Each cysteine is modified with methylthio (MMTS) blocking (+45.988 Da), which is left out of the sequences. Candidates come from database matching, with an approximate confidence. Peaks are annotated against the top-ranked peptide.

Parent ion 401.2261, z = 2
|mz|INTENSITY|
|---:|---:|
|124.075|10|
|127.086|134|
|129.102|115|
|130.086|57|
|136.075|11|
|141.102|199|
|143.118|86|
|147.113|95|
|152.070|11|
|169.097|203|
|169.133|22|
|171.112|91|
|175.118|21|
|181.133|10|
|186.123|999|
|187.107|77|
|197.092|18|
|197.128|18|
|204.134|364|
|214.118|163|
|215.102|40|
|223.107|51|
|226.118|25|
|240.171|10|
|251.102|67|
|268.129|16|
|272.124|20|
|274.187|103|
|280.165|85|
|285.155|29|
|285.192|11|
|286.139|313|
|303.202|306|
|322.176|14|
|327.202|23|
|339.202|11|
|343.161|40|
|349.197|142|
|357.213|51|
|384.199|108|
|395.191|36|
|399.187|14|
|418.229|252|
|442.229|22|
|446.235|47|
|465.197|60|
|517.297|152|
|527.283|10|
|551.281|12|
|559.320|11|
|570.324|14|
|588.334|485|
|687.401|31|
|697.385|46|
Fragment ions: 129.102 y1-H2O, 130.086 y1-NH3, 143.118 internal-VA-CO, 147.113 y1, 171.112 internal-VA, 186.123 a2, 187.107 y2-NH3, 197.092 b2-NH3, 204.134 y2, 214.118 b2, 215.102 internal-VD, 268.129 b3-NH3, 272.124 internal-DVG, 285.155 b3, 285.192 y3-H2O, 286.139 internal-AVD, 303.202 y3, 418.229 y4, 517.297 y5, 570.324 y6-H2O, 588.334 y6, 687.401 y7
Candidates, best first:
1) NVAVDVGK (99%)
Mods: none | Backbone bonds with an ion: 7 of 7 | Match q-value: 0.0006 | Cleavage: one end was not made by the enzyme | Order not shown by the fragments: none

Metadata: The material is from Marchantia polymorpha. Digestion protease: trypsin. Spectra were acquired by HCD fragmentation; the instrument was Orbitrap Exploris 480.